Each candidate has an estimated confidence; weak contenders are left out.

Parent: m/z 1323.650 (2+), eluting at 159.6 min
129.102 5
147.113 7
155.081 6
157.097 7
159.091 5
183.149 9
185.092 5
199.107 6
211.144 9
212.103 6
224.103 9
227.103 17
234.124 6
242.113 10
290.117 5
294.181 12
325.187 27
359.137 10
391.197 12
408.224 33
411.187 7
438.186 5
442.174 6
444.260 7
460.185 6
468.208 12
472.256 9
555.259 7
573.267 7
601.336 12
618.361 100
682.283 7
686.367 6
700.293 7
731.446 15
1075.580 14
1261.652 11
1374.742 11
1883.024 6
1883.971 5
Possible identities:
1) TMGPSPEPNM[+15.9949]TILWSEQLPINFK, 90%
Chemical formula: C119H184N28O36S2
Backbone bonds with an ion: 10 of 22
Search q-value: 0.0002
Protein match: Formate acetyltransferase (pflB, B4EV98)
Location: 363-385
Species: Proteus mirabilis
Precursor neutral mass: 2645.285 Da
Stretches of unproven order: T1-G3, P4-E7, P8-I12, S15-Q17, P19-I20
Fragment ions: 129.10 y1-H2O | 147.11 y1 | 155.08 internal GP | 157.10 internal PS-CO | 159.09 imm(W) | 183.15 internal LP-CO | 185.09 internal PS | 199.11 internal PE-CO | 211.14 internal LP | 212.10 internal PN | 224.10 internal GPS-H2O | 227.10 internal PE | 242.11 internal GPS | 290.12 b3 | 294.18 y2 | 325.19 internal PIN | 359.14 internal PNM[+15.9949] | 391.20 y3-NH3 | 408.22 y3 | 411.19 internal PSPE | 460.19 internal PNM[+15.9949]T | 472.26 internal PINF | 573.27 internal PNM[+15.9949]TI | 601.34 y5-NH3 | 618.36 y5 | 682.28 b7-H2O | 700.29 b7 | 731.45 y6 | 1075.58 y9 | 1261.65 y10 | 1374.74 y11

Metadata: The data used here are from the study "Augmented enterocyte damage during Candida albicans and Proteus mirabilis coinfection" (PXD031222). The study's record names Candida albicans and Proteus mirabilis HI4320. Recorded for this sample: strain: HI4320; medium: KBM cell culture medium; treatment: none (unconditioned medium); time: 5 h. Protein cleavage by trypsin. The peptides were measured on Q Exactive HF.